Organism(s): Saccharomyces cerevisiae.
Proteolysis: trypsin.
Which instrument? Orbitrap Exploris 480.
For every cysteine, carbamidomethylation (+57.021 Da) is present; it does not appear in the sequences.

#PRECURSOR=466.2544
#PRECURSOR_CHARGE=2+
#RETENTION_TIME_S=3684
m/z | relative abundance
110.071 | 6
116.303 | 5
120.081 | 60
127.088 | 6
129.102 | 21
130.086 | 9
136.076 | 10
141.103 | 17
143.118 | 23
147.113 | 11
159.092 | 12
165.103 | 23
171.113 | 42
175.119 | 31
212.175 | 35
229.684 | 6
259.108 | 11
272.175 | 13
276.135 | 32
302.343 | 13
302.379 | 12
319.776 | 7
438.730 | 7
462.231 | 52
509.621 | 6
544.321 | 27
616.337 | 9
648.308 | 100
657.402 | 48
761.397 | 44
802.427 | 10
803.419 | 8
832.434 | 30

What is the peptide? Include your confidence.
1. VAIWSAER: 99%

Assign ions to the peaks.
648.308	y5
462.231	y4
761.397	y6
171.113	b2
175.119	y1
832.434	y7
143.118	a2
159.092	imm(W)